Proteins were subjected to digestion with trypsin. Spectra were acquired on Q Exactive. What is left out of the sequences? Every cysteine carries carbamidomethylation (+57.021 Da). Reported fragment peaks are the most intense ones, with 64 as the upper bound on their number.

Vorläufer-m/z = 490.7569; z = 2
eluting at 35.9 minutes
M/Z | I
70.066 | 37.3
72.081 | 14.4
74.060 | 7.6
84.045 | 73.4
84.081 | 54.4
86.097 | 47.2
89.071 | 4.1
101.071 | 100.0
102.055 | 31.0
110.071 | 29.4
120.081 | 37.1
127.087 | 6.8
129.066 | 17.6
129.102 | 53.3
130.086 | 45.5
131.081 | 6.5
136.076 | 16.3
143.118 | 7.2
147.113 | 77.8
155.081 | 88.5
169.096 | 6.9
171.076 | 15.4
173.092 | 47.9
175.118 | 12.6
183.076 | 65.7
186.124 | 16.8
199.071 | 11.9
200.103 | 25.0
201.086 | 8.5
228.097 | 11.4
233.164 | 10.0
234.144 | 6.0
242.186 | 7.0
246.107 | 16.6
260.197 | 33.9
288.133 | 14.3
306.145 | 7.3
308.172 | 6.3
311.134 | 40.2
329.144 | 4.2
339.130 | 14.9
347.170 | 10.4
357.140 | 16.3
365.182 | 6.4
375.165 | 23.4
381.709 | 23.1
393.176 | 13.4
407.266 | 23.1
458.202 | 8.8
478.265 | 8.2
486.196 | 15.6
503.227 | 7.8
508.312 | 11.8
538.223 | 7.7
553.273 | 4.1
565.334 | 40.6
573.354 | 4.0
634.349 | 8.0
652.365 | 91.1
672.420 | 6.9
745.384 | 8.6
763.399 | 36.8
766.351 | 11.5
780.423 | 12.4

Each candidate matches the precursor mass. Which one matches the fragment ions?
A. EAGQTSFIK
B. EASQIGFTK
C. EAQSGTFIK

C. b and y ion matches: 5 for A, 4 for B and 9 for C.

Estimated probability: 0.99
Matched peaks:
y(1) +K 147.113
y(2) +I 260.197
y(3) +F 407.266
y(4) +T 508.312
y(5) +G 565.334
y(6) +S 652.365
y(7) +Q 780.423
b(2) +EA 201.086
b(3) +Q 329.144
y(1)-H2O 129.102
y(1)-NH3 130.086
y(2)-H2O 242.186
y(6)-H2O 634.349
y(7)-NH3 763.399
y(7)-H2O²⁺ 381.709
b(2)-H2O 183.076
b(3)-H2O 311.134
a(1) 102.055
a(2) 173.092
int AQ 200.103
int SGT-H2O 228.097
int SGT 246.107
int GTF-H2O 288.133
int GTF 306.145
int SGTF 393.176
imm(T) 74.060
imm(E-H2O) 84.045
imm(K-NH3) 84.081
imm(L/I) 86.097
imm(Q) 101.071
imm(F) 120.081